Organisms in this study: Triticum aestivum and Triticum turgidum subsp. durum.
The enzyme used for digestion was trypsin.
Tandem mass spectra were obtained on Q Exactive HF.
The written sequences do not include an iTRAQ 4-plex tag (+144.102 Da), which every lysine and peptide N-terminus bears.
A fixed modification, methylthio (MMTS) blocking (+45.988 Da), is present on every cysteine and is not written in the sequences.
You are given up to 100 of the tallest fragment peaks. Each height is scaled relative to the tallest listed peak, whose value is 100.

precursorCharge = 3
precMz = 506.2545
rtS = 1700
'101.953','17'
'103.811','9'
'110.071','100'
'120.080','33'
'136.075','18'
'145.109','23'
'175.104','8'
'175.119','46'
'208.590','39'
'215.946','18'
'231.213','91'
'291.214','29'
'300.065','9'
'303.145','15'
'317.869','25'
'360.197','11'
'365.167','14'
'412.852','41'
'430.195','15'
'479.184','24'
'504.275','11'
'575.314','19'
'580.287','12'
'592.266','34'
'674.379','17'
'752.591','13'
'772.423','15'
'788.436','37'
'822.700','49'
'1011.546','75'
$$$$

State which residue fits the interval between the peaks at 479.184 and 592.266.
The interval measures 113.082 and matches leucine or isoleucine (L/I), residue mass 113.084.

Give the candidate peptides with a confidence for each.
CQGIHNVAESIR
Confidence in the match: 0.99

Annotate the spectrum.
175.119 y1
504.275 y4
575.314 y5
674.379 y6
788.436 y7
479.184 b3
592.266 b4
365.167 b5^2
110.071 imm H
145.109 cleaved tag

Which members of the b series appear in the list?
b3, b4 and b5.